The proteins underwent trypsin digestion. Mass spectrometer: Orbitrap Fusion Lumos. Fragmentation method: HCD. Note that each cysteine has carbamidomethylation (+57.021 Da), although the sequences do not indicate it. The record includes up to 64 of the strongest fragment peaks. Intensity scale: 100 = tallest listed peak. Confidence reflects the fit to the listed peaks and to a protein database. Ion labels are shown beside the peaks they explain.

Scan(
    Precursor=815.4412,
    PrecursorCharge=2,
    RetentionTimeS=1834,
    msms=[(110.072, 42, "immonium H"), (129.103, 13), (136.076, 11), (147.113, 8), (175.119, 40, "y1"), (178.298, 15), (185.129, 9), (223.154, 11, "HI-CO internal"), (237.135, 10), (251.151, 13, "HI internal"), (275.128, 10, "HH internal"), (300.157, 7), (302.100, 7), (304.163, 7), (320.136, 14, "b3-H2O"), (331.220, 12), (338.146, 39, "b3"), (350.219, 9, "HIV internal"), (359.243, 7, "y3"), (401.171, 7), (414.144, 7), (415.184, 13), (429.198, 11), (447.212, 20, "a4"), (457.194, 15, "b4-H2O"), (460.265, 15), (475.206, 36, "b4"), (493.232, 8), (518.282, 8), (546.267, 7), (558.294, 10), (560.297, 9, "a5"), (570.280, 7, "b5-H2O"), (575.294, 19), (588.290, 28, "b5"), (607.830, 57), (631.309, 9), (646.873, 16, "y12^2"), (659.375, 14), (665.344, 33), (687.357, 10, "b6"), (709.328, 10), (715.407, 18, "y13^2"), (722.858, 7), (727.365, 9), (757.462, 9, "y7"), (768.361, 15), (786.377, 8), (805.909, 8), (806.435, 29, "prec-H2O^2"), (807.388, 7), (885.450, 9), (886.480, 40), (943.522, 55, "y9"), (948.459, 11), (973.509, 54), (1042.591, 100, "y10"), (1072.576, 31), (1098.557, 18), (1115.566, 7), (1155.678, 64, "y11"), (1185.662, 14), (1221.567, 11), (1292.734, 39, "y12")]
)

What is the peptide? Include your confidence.
EAHHIVGEAVVEAIR
Match probability: 0.99
Also possible: -
Likely interfering peptide: IADDVGGVVLDDERR, 2+, precursor 814.92. Ions: b2 185.13, b3 300.16, y2 331.22, b4 415.18, y3 460.27, y4 575.29, b8 727.37